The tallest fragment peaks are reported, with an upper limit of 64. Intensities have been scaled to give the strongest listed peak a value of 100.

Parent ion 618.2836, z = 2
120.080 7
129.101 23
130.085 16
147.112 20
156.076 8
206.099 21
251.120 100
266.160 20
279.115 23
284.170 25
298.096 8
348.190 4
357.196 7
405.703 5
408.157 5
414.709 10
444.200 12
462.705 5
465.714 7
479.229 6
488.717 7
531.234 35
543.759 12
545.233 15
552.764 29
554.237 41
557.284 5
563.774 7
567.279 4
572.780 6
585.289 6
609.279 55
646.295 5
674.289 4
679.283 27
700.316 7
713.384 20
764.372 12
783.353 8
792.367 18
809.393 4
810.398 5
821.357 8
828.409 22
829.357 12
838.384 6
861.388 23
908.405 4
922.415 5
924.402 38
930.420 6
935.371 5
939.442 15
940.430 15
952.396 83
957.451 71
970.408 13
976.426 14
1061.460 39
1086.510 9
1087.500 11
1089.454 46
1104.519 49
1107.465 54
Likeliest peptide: MFEDRLC(cam)HK, 99%
Mods: carbamidomethylation on C7; Chemical formula: C52H82N16O15S2; Error: -4.9 ppm; Bond coverage: 8 of 8; Precursor neutral mass: 1234.553 Da; Order not shown by the fragments: none
Assigned peaks: Imm-F 120.080; y1-H2O 129.101; y1-NH3 130.085; y1 147.112; a2 251.120; y2-H2O 266.160; b2 279.115; y2 284.170; C(cam)H internal 298.096; y5²⁺ 357.196; y6-H2O²⁺ 405.703; b3 408.157; y6²⁺ 414.709; y3 444.200; y7²⁺ 479.229; y8-H2O²⁺ 543.759; b8²⁺ 545.233; y8²⁺ 552.764; y4 557.284; RLC(cam)H internal 567.279; p-H2O²⁺ 609.279; b5 679.283; y5 713.384; a6 764.372; b6 792.367; y6-H2O 810.398; y6 828.409; a7 924.402; b7-NH3 935.371; y7-H2O 939.442; y7-NH3 940.430; b7 952.396; y7 957.451; a8 1061.460; y8-H2O 1086.510; y8-NH3 1087.500; b8 1089.454; y8 1104.519

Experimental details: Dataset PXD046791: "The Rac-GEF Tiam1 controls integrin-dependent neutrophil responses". The sample derives from Mus musculus. Sample conditions: material: neutrophils; treatment: fMLP; bait GST-Rac1-G15A; extract: GST-Rac1-G15A pull-down, high-pH reversed-phase fractions. Enzyme: trypsin. The spectra come from Orbitrap Fusion Lumos, and fragmentation was by HCD.